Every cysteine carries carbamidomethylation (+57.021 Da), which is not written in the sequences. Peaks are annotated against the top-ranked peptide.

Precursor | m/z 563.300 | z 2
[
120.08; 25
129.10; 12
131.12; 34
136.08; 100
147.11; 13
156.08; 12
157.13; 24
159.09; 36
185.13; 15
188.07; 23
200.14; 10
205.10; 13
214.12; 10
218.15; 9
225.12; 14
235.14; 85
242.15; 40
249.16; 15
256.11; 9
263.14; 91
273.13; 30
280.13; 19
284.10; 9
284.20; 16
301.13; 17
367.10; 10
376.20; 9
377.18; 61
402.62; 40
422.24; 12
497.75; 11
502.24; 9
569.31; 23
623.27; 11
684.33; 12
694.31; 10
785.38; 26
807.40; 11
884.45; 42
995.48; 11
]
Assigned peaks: 147.11: y1, 218.15: y2, 422.24: y4, 569.31: y5, 684.33: y6, 785.38: y7, 884.45: y8, 242.15: b2, 129.10: y1-H2O, 200.14: y2-H2O, 995.48: y9-NH3, 497.75: y9-H2O++, 225.12: b2-NH3, 120.08: imm F
Top hit: IQVTDFGFAK
Confidence: firm, 99%
Modified residues: none
Chemical formula: C53H80N12O15
Calculated mass: 1124.5866 Da
Share of listed intensity explained: 27%
Bonds covered: 7 of 9
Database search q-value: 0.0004
Termini: one end was not made by the enzyme

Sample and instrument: The biological material was derived from Mus musculus. Recorded for this sample: strain: C57BL/6J; material: quadriceps muscle; extract: multiplexed kinase inhibitor bead enrichment. Digestion enzyme: trypsin. Peptides were fragmented with HCD and the spectra were recorded on Q Exactive HF.